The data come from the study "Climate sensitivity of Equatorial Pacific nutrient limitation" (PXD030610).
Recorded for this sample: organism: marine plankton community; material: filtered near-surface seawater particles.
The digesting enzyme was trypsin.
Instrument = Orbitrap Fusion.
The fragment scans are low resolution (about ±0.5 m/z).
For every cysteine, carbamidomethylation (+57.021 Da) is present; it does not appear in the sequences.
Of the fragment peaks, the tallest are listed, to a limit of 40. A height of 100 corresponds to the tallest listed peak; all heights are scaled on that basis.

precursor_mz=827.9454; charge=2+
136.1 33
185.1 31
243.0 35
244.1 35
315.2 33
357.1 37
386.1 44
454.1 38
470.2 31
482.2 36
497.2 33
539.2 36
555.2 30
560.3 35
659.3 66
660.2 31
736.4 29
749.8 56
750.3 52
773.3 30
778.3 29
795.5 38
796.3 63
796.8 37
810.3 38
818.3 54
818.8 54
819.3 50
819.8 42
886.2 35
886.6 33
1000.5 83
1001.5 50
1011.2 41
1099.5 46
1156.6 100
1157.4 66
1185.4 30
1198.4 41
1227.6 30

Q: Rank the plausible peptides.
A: IAENAGVNGAVVAENVK
Chance of being right: 0.99

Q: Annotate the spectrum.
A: 560.3 y5 | 659.3 y6 | 886.2 y9 | 1000.5 y10 | 1099.5 y11 | 1156.6 y12 | 1227.6 y13 | 736.4 y15²⁺ | 185.1 b2 | 539.2 b6-NH3 | 818.8 p-H2O²⁺ | 660.2 y6 iso1 | 1001.5 y10 iso1 | 1157.4 y12 iso1

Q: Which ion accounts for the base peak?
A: m/z: 1156.6 | Ion: y12 | Description: the last 12 residues (GVNGAVVAENVK), charge 1+

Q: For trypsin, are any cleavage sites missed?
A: Missed sites: 0.

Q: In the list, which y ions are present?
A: y5, y6, y9, y10, y11, y12, y13 and y15.

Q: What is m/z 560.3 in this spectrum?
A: The annotation at m/z 560.3 is y5, which stands for the last 5 residues (AENVK), charge 1+.